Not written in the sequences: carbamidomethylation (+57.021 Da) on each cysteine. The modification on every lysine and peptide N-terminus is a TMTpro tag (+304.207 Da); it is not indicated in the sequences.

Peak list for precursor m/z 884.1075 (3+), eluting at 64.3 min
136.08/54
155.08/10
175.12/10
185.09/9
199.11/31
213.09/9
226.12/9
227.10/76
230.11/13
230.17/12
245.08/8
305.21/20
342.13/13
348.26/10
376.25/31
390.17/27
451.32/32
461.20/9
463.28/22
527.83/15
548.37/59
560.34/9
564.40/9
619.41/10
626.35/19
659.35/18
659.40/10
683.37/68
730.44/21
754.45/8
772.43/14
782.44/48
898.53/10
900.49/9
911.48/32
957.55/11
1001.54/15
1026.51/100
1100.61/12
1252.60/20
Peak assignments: 175.12 y1+ | 376.25 b1+ | 463.28 b2+ | 626.35 b3+ | 683.37 b4+ | 782.44 b5+ | 911.48 b6+ | 1026.51 b7+ | 1252.60 b9+ | 659.35 y6-CH4SO+ | 772.43 y7-CH4SO+ | 900.49 y8-CH4SO+ | 1001.54 y9-CH4SO+ | 1100.61 y10-CH4SO+ | 348.26 a1+ | 754.45 a5+ | 185.09 int DP-CO | 199.11 int PE-CO | 213.09 int DP | 227.10 int PE | 230.11 int TQ | 245.08 int ED | 342.13 int EDP | 390.17 int PEY | 461.20 int PEYA | 136.08 Y immonium | 305.21 cleaved tag
Proposed peptide: ASYGVEDPEYAVTQLAQTTM(+15.99)R [0.90]
Chemical formula: C108[13C]7H181N27[15N]2O40S
Error: +3.4 ppm
Intensity explained: 76%
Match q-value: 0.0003
Source protein: Stomatin-like protein 2, mitochondrial (Stoml2, Q4FZT0)
Residues: 115-135
Residues the ladder does not order: P8-E9, Y10-M20

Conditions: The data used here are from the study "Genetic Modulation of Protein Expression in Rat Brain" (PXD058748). The sample material stems from Rattus norvegicus. The sample: material: whole brain. Protein digestion was performed with trypsin. MS/MS on Orbitrap Fusion, fragmentation by HCD.